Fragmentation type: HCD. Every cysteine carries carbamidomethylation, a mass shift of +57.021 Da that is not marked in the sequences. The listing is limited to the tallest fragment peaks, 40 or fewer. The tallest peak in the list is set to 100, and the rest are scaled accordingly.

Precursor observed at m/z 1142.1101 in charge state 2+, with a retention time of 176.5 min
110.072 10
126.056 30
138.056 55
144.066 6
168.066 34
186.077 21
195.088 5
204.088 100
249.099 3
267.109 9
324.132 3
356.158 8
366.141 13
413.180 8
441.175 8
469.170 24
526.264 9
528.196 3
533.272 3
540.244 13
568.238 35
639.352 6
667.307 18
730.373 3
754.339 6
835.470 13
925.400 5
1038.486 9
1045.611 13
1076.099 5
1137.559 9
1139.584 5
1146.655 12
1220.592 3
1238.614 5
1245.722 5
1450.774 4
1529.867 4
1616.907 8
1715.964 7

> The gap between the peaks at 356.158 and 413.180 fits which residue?
Observed difference: 57.022. Matching residue: glycine (G). Residue mass: 57.021.

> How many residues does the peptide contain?
Peptide length = 22 residues.

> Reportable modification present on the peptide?
Modifications to report: none.

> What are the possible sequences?
SDEHVVSGNLVTPLPVILGHEA, 99%

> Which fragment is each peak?
110.072,immonium H
195.088,int(GH)
249.099,int(EH-H2O)
267.109,int(EH)
324.132,int(GHE)
356.158,y3
413.180,y4
441.175,a4
469.170,b4
526.264,y5
540.244,a5
568.238,b5
639.352,y6
667.307,b6
754.339,b7
835.470,y8
925.400,b9
1038.486,b10
1045.611,y10
1137.559,b11
1146.655,y11
1220.592,b12-H2O
1238.614,b12
1245.722,y12
1529.867,y15
1616.907,y16
1715.964,y17

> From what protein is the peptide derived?
Alcohol dehydrogenase 1C (ADH1C, P00326), residues 49 to 70.

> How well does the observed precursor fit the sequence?
The calculated m/z comes out at 1142.1026, for an error of +6.6 ppm.

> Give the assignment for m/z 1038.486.
What appears at m/z 1038.486 is b10, namely the first 10 residues (SDEHVVSGNL), charge 1+.

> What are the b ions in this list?
b4, b5, b6, b7, b9, b10, b11 and b12.